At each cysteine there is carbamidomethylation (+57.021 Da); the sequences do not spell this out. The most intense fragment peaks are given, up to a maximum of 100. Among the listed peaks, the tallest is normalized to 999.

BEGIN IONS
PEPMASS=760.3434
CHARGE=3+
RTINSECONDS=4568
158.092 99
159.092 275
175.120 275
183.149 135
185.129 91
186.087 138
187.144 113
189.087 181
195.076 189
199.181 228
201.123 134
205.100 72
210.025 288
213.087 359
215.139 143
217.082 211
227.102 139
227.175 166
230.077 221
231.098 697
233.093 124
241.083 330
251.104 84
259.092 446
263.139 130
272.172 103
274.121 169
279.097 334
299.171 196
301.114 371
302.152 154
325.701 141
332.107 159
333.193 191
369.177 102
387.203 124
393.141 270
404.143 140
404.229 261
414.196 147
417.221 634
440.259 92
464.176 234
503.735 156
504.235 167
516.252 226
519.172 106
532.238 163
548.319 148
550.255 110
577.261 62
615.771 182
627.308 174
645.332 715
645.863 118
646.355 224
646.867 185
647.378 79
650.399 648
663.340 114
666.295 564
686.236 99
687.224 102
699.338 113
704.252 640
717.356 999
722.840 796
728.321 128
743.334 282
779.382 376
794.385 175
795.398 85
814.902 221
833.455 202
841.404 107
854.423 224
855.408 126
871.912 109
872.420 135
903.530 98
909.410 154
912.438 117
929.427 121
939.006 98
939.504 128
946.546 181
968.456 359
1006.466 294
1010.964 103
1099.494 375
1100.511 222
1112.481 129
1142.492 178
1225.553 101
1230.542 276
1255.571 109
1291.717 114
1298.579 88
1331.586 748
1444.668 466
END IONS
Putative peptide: EEYDNAIITMMNHPTDAWK (very high)
PTMs: none | Monoisotopic mass: 2278.0035 Da | Precursor mass error: +2.2 ppm | Matched intensity: 57% | Cleavages seen: 14 of 18 | Source protein: Clathrin heavy chain 1 (CLTC, Q00610) | Protein positions: 1369-1387 | Organism: Homo sapiens
Peak identities:
* 333.193 = y2 +WK
* 404.229 = y3 +A
* 717.356 = y6 +PTD
* 854.423 = y7 +H
* 968.456 = y8 +N
* 1099.494 = y9 +M
* 550.255 = y9^2
* 1230.542 = y10 +M
* 615.771 = y10^2
* 1331.586 = y11 +T
* 666.295 = y11^2
* 1444.668 = y12 +I
* 722.840 = y12^2
* 779.382 = y13^2 +I
* 814.902 = y14^2 +A
* 871.912 = y15^2 +N
* 929.427 = y16^2 +D
* 1010.964 = y17^2 +Y
* 259.092 = b2 +EE
* 387.203 = y3-NH3
* 699.338 = y6-H2O
* 241.083 = b2-H2O
* 404.143 = b3-H2O
* 519.172 = b4-H2O
* 704.252 = b6-H2O
* 231.098 = a2
* 158.092 = internal-NA-CO
* 185.129 = internal-AI
* 186.087 = internal-NA
* 187.144 = internal-IT-CO
* 189.087 = internal-TD-CO
* 199.181 = internal-II-CO
* 205.100 = internal-TM-CO
* 215.139 = internal-IT
* 217.082 = internal-TD
* 227.175 = internal-II
* 230.077 = internal-DN
* 233.093 = internal-TM
* 251.104 = internal-YD-CO
* 279.097 = internal-YD
* 299.171 = internal-NAI
* 301.114 = internal-DNA
* 393.141 = internal-YDN
* 414.196 = internal-DNAI
* 464.176 = internal-YDNA
* 159.092 = W immonium
* 872.420 = y15^2 13C

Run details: Species: Homo sapiens. Sample details: material: lung tissue; clinical group: lung adenocarcinoma tumor; method: nanoLC-MS/MS, Q Exactive Plus, data-dependent, label-free. MS2 fragmentation method: HCD.